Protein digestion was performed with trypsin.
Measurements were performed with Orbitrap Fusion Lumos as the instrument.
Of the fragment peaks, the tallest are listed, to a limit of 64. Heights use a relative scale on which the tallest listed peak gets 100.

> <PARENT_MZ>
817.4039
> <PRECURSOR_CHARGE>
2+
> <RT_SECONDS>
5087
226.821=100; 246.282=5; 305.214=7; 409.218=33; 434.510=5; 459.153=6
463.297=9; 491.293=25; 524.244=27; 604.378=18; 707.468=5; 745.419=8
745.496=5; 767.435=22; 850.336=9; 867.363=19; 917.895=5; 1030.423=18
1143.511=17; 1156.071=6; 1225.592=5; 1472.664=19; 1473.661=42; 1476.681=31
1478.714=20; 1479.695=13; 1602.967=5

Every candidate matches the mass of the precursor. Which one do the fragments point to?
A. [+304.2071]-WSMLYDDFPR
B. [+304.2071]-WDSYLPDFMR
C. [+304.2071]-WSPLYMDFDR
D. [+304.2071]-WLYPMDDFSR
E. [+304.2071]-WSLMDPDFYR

Chosen: D ([+304.2071]-WLYPMDDFSR). In terms of matched b and y ions, the counts are 2 for A, 2 for B, 2 for C, 9 for D and 2 for E.

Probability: 99%
Labelled peaks:
409.218  y3
524.244  y4
867.363  y7
1030.423  y8
1143.511  y9
491.293  b1
604.378  b2
767.435  b3
1225.592  b7
850.336  y7-NH3
463.297  a1
459.153  int PMDD
305.214  tag ion